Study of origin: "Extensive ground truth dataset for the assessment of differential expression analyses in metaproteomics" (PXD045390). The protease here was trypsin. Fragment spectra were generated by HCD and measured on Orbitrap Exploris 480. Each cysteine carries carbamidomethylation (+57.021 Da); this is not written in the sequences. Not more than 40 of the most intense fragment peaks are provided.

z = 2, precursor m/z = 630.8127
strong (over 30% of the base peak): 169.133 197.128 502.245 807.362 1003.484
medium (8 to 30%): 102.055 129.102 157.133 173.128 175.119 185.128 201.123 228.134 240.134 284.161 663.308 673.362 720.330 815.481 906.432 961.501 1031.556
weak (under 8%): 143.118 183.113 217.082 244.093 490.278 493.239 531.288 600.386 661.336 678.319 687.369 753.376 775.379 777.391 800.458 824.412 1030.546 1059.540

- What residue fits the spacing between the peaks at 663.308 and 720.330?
  The match is glycine (G): gap 57.022, residue mass 57.021.

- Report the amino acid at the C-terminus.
  That is arginine (R).

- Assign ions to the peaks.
  175.119 y(1) +R, 663.308 y(5), 720.330 y(6) +G, 807.362 y(7) +S, 906.432 y(8) +V, 1003.484 y(9) +P, 502.245 y(9)++, 824.412 b(9), 493.239 y(9)-H2O++, 240.134 b(3)-H2O, 169.133 internal PV-CO, 173.128 internal SI-CO, 183.113 internal SI-H2O, 197.128 internal PV, 201.123 internal SI, 284.161 internal PVS, 102.055 imm E

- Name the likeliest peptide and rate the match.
  #1 GSIPVSGPEFDR	very strong
Another precursor seems to contribute: KATTVGEINEAVM(+15.99)AAANGK, 3+, precursor 630.99. Ions: 531.288 y(6), 678.319 y(7), 687.369 b(7), 777.391 y(8)